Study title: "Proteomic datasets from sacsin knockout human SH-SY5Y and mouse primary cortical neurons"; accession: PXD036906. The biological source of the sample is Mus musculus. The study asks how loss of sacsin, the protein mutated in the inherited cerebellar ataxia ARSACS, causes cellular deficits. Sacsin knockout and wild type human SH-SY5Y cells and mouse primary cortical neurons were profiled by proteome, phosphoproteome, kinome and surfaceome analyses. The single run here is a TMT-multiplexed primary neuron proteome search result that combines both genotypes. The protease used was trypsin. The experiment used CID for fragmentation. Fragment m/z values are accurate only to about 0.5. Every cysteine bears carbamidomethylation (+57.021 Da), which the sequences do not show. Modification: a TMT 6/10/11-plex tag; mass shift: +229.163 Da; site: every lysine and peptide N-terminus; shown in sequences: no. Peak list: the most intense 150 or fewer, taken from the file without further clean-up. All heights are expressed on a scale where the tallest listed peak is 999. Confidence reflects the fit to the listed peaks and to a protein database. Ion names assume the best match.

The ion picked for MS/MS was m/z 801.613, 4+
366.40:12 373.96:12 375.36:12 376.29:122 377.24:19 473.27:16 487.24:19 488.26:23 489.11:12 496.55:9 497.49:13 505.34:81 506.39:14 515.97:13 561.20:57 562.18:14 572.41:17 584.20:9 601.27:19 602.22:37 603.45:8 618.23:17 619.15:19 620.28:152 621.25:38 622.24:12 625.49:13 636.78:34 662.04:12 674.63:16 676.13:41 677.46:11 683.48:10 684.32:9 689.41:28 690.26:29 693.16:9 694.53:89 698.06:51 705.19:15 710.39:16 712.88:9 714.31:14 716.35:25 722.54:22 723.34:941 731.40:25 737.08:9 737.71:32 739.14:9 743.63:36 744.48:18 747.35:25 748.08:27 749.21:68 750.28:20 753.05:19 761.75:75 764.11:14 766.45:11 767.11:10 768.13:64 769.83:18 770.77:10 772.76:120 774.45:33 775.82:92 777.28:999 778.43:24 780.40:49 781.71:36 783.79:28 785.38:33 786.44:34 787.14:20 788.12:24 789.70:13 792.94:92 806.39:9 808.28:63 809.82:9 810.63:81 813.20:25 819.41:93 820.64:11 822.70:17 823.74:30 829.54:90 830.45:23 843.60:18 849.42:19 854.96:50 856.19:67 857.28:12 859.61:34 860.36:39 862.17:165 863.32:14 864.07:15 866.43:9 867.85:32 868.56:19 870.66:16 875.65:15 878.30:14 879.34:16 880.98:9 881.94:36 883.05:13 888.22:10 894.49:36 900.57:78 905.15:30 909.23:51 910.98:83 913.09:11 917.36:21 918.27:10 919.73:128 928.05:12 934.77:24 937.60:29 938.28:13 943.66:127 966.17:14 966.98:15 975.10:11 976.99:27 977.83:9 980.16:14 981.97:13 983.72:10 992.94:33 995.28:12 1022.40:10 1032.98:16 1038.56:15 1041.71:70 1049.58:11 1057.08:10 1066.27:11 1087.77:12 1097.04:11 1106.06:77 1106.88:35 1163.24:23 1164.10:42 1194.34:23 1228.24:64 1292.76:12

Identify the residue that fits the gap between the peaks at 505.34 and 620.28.
Subtraction gives 114.94, which matches the residue mass of aspartate (D) (115.03).

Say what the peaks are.
* 376.29 = y1 +K
* 505.34 = y2 +E
* 620.28 = y3 +D
* 783.79 = y11++
* 723.34 = y14+++ +KQD
* 716.35 = b5
* 819.41 = b11++
* 854.96 = b12++ +A
* 919.73 = b13++ +E
* 976.99 = b14++ +D
* 1106.06 = b16++ +EE
* 1228.24 = b18++ +DE
* 731.40 = y4-H2O
* 860.36 = y5-H2O
* 785.38 = b6-H3PO4
* 810.63 = b11-H2O++
* 777.28 = prec-H3PO4++++
* 377.24 = y1 13C
* 506.39 = y2 13C
* 621.25 = y3 13C

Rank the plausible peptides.
NGSLDS(ph)PGKQDAEDEEDEEDEK
Confidence in the match: high, 99%

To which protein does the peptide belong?
Nuclear migration protein nudC (Nudc, O35685), residues 134 to 155.

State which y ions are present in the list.
y1, y2, y3, y11 and y14.

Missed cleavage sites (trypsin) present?
The number of missed sites is 1: after K9.

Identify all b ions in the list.
b5, b11, b12, b13, b14, b16 and b18.